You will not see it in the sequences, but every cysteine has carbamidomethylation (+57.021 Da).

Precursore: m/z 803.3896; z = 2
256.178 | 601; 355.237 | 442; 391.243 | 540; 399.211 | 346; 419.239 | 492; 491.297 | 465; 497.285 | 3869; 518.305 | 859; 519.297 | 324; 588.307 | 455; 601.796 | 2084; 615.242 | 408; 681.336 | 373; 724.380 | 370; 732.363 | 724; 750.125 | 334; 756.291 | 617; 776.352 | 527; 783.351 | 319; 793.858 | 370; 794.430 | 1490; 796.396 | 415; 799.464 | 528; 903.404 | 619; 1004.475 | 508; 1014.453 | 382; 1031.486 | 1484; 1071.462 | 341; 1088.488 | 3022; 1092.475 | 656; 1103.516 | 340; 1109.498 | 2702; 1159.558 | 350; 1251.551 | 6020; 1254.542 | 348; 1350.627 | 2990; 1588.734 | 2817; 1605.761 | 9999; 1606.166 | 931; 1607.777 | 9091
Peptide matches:
1. AALVYGQM[+31.9898]NEPPGAR [40%]
Precursor neutral mass: 1604.765 Da
What each peak is: y_5 = 497.29; y_8 = 903.40; y_9 = 1031.49; y_10 = 1088.49; y_11 = 1251.55; y_12 = 1350.63; y_13++ = 732.36; b_4 = 355.24; b_5 = 518.31; b_10 = 1109.50; y_9-NH3 = 1014.45; y_10-NH3 = 1071.46; b_10-NH3 = 1092.48

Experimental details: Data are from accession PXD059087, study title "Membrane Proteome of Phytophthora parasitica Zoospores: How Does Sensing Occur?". Sample source (organism): Phytophthora nicotianae. Sample conditions: material: zoospore flagella membrane fraction; time: zoospore stage; medium: V8 liquid medium, then 2% water agar for 7 days, zoospores released in water; extract: membrane-enriched (Mem-PER), SDS-PAGE gel band in-gel tryptic digest. Digest: trypsin. The data come from timsTOF Pro.